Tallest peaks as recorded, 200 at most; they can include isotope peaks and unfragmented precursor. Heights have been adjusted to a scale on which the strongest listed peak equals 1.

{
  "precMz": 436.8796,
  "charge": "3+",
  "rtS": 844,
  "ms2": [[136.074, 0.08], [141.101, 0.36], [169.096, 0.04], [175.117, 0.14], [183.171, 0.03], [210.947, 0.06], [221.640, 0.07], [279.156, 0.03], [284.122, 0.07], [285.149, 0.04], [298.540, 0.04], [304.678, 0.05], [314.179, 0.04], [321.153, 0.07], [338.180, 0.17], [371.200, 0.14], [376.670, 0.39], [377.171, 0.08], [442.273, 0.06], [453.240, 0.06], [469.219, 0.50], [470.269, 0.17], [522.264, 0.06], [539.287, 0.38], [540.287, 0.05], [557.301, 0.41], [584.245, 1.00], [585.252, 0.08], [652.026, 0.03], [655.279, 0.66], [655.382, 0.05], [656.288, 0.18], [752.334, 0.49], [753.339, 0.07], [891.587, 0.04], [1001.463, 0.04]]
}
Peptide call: [+57.0215]-KQGVSPADMYR - 0.60 / K[+57.0215]QGVSPADMYR - 0.10 / another sequence or form - 0.30
The peaks do not settle the modification site.
Assigned peaks under the best match: [(136.074, "imm Y"), (141.101, "int. PA-CO"), (169.096, "int. PA"), (175.117, "y1"), (279.156, "b5(2+)"), (284.122, "int. PAD"), (314.179, "b2"), (321.153, "y2-NH3"), (338.180, "y2"), (371.200, "b3"), (376.670, "y6(2+)"), (377.171, "y6(2+) M+1"), (442.273, "a4"), (453.240, "b4-NH3"), (469.219, "y3"), (470.269, "b4"), (539.287, "b5-H2O"), (540.287, "b5-H2O M+1"), (557.301, "b5"), (584.245, "y4"), (585.252, "y4 M+1"), (655.279, "y5"), (656.288, "y5 M+1"), (752.334, "y6"), (753.339, "y6 M+1")]

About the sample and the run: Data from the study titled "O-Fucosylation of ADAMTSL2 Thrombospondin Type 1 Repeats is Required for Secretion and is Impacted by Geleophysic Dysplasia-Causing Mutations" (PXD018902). Organism: Mus musculus. Recorded for this sample: strain: HEK293T (expression host); material: purified recombinant ADAMTSL2-Myc-6xHis protein. Proteolysis was carried out with trypsin. Spectra were acquired by HCD fragmentation; the instrument was Q Exactive.